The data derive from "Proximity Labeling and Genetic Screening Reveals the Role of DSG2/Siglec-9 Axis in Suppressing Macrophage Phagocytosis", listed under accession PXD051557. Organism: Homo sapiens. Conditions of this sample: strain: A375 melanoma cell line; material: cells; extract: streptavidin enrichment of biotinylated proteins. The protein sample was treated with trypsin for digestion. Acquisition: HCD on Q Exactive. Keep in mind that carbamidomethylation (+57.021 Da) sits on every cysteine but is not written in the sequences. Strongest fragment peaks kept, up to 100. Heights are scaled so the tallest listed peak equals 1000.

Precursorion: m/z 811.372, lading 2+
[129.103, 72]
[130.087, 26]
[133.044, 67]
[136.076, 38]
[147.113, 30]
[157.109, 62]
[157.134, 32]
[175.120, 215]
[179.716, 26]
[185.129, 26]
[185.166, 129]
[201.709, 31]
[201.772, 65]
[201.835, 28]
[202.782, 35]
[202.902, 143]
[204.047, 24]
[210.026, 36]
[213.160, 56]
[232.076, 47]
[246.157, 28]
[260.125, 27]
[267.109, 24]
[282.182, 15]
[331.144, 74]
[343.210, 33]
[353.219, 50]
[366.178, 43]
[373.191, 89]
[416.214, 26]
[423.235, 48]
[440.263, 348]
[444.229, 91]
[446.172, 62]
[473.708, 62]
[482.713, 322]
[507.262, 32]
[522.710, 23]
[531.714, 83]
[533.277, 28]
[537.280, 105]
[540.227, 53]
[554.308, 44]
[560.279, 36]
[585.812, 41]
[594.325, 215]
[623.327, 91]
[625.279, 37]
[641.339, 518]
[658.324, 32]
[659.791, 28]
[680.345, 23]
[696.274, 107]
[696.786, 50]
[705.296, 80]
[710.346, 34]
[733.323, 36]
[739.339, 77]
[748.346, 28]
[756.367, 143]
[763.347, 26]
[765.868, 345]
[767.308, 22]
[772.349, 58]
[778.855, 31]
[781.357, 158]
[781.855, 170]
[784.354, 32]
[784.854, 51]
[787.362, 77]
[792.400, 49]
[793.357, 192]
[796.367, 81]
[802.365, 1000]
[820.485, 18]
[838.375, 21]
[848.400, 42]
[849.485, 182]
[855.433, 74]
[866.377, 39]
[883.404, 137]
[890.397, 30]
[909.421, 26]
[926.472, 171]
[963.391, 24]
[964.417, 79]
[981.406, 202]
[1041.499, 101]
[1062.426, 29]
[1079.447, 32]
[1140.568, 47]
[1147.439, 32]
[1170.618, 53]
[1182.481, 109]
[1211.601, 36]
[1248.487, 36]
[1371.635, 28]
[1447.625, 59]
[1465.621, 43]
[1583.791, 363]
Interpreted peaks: none made
Candidates, best first: none found
Measured neutral mass: 1620.729 Da